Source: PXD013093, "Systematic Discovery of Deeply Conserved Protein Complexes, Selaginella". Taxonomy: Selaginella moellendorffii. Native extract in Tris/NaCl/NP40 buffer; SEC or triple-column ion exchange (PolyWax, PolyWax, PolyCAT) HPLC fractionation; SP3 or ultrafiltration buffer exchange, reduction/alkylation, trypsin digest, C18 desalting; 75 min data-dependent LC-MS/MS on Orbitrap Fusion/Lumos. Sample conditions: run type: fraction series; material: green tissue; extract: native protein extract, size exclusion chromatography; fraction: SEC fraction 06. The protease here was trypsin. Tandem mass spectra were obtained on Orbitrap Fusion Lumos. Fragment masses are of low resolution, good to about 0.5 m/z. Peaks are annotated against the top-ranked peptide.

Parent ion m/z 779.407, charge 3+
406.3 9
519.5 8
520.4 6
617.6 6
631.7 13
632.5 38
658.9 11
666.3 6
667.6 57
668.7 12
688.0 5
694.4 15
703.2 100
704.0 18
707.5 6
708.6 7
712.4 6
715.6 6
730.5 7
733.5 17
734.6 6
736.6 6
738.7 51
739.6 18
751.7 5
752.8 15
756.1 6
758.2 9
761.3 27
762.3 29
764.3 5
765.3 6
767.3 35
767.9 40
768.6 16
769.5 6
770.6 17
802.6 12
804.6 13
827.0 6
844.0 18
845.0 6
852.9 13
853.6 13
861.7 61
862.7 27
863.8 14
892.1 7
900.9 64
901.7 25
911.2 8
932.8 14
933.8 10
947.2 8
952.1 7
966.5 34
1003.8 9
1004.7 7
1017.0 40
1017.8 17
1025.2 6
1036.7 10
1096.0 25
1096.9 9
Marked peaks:
406.3  y4
519.5  y5
733.5  y7
804.6  y8
861.7  y9
932.8  y10
1003.8  y11
667.6  b12(2+)
703.2  b13(2+)
738.7  b14(2+)
767.3  b15(2+)
802.6  b16(2+)
966.5  b19(2+)
1017.0  b20(2+)
715.6  y7-18
758.2  b15-18(2+)
632.5  y6 or b6
844.0  b17-18(2+) or y17-18(2+)
852.9  b17(2+) or y17(2+)
1096.0  b22(2+) or y22-18(2+)
734.6  y7 13C
862.7  y9 13C
933.8  y10 13C
Suggested sequence: QATTETW(diox)LVEAAAAGATILTGTK
Reliability: doubtful